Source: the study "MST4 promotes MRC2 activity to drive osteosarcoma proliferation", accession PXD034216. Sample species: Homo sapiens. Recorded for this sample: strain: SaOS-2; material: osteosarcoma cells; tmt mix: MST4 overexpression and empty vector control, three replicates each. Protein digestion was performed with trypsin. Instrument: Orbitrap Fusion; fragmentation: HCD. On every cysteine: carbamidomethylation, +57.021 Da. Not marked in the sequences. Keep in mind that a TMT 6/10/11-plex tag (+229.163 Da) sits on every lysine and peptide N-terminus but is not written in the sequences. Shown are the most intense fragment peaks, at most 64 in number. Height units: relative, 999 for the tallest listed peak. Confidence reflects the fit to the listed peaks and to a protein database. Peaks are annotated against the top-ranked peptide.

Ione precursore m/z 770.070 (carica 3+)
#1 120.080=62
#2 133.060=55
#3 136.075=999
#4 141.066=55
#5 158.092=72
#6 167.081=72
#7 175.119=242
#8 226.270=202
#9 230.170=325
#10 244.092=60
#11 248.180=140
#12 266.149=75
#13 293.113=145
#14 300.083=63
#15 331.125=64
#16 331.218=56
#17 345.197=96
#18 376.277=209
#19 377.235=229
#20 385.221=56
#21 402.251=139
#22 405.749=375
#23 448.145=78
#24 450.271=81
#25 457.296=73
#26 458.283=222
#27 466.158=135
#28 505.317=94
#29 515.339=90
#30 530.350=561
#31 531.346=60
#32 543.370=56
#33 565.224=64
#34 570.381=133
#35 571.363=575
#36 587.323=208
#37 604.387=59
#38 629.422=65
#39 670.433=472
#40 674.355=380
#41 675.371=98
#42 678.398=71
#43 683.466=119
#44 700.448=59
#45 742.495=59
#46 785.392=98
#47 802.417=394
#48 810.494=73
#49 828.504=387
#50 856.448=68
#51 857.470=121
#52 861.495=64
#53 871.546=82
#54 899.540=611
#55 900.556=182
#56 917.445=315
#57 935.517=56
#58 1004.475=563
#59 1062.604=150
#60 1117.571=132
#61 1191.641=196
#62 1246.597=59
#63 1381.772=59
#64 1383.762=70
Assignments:
ion	m/z
Y immonium	136.075
y1-17	158.092
y1	175.119
whole tag	230.170
DQ internal	244.092
YE internal	293.113
SDQ internal	331.125
b1	345.197
y4-17	385.221
y4	402.251
b2	458.283
a3	543.370
b3	571.363
y7	587.323
b4	670.433
y8	674.355
y9-17	785.392
y9	802.417
b6-18	810.494
b6	828.504
a7	871.546
b7	899.540
y10	917.445
y11	1004.475
b8	1062.604
y12	1117.571
b9	1191.641
y13	1246.597
Candidates, best first:
#1 DLLVTGAYEISDQSGGAGGLR - 99%
Share of listed intensity explained: 64% | Bonds covered: 15 of 20 | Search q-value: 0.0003 | Protein: Transmembrane emp24 domain-containing protein 10 (TMED10, P49755) | Location: 51-71 | Protein's organism: Homo sapiens | Order not fixed by the main ion series: T5-G6, G15-A17, G18-L20